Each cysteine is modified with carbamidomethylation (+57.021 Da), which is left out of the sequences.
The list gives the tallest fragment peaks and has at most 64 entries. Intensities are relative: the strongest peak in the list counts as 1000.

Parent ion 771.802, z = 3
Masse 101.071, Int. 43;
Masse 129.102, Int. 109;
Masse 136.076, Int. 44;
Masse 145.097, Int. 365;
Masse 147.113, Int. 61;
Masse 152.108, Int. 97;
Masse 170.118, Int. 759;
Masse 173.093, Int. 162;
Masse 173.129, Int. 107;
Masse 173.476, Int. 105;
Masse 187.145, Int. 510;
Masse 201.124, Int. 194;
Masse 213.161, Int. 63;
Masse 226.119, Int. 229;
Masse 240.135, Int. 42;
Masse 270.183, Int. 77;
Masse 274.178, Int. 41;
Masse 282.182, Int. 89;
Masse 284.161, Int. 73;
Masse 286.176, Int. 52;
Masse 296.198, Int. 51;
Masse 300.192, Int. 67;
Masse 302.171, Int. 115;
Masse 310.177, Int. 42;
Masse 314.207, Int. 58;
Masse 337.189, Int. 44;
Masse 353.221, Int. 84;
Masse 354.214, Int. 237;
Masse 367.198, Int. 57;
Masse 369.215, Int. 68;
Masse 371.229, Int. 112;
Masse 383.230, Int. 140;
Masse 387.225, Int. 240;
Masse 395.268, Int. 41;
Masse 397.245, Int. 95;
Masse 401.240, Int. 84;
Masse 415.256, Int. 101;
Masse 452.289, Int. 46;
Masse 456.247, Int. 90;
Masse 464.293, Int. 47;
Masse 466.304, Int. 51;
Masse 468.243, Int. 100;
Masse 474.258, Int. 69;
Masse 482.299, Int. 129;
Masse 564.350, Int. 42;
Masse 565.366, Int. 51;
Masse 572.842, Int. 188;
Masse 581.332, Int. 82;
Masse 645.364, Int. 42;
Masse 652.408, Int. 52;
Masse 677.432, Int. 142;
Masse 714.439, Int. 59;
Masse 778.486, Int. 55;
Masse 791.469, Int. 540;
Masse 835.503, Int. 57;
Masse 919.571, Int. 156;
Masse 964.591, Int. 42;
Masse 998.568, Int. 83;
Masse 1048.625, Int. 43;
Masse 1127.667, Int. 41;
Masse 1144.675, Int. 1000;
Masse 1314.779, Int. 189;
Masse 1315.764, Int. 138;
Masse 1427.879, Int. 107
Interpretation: TAK[hydroxyisobutyryl]SLVTVLGIPQKPIITGYK (90%)
Mods: hydroxyisobutyrylation on K3 | Elemental formula: C108H185N25O30 | Calculated monoisotopic mass: 2312.3719 Da | Matched intensity: 70% | Bonds covered: 13 of 20 | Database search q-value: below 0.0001 | From protein: Cell adhesion molecule 3 (Cadm3, Q99N28) | Position in protein: 117-137 | Species: Mus musculus | Measured neutral mass: 2312.384 Da
Fragment matches: 147.113 (y1+), 310.177 (y2+), 367.198 (y3+), 468.243 (y4+), 581.332 (y5+), 791.469 (y7+), 919.571 (y8+), 1144.675 (y10+), 572.842 (y10++), 1314.779 (y12+), 1427.879 (y13+), 714.439 (y13++), 173.093 (b2+), 387.225 (b3+), 474.258 (b4+), 129.102 (y1-H2O+), 369.215 (b3-H2O+), 456.247 (b4-H2O+), 145.097 (a2+), 173.129 (internal SL-CO), 201.124 (internal SL), 213.161 (internal LV), 226.119 (internal PQ), 270.183 (internal VLG), 274.178 (internal K[hydroxyisobutyryl]S-CO), 282.182 (internal SLV-H2O), 284.161 (internal K[hydroxyisobutyryl]S-H2O), 286.176 (internal AK[hydroxyisobutyryl]), 296.198 (internal LVT-H2O), 300.192 (internal SLV), 302.171 (internal K[hydroxyisobutyryl]S), 314.207 (internal LVT), 354.214 (internal PQK), 371.229 (internal TVLG), 397.245 (internal K[hydroxyisobutyryl]SL-H2O), 401.240 (internal SLVT), 415.256 (internal K[hydroxyisobutyryl]SL), 482.299 (internal PIITG), 564.350 (internal PQKPI), 645.364 (internal PIITGY), 677.432 (internal PQKPII), 101.071 (imm(Q)), 136.076 (imm(Y))

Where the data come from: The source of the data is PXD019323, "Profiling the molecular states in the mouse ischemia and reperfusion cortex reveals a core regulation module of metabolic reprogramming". organism=Mus musculus. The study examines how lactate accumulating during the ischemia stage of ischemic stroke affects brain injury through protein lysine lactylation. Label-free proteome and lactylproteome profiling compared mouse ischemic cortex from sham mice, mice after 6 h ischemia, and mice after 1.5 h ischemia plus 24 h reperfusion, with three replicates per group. The digesting enzyme was trypsin. Instrument: Q Exactive Plus (fragmentation by HCD).